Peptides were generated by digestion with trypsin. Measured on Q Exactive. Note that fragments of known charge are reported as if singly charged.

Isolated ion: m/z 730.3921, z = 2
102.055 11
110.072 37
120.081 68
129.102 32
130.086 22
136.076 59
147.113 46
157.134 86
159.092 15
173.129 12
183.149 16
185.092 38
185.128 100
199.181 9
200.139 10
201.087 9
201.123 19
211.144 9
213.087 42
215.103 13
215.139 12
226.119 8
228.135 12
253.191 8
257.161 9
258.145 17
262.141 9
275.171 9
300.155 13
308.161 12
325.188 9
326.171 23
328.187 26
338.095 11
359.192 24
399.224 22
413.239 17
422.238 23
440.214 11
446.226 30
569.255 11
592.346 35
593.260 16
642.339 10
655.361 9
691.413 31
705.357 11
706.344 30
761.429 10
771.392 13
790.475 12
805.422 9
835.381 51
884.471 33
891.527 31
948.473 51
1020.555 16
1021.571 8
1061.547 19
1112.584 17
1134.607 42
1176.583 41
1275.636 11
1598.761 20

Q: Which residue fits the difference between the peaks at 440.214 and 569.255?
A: A residue mass of 129.043, that of glutamate (E), matches the observed gap of 129.041.

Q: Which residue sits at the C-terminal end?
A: Lysine, i.e. K.

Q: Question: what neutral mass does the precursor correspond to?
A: The expression (m/z − 1.00728) × 2 evaluates to 1458.770 Da.

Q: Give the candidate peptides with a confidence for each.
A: DPLNETVVGLFQK (secure)

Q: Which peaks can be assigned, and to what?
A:
147.113 → y1
275.171 → y2
422.238 → y3
592.346 → y5
691.413 → y6
790.475 → y7
891.527 → y8
1134.607 → y10
213.087 → b2
326.171 → b3
440.214 → b4
569.255 → b5
129.102 → y1-H2O
130.086 → y1-NH3
257.161 → y2-H2O
258.145 → y2-NH3
308.161 → b3-H2O
185.092 → a2
325.188 → int. PLN
102.055 → immonium E
120.081 → immonium F

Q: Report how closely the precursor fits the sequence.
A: With a calculated m/z of 730.3932, the error comes to -1.5 ppm.

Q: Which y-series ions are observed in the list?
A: y1, y2, y3, y5, y6, y7, y8 and y10.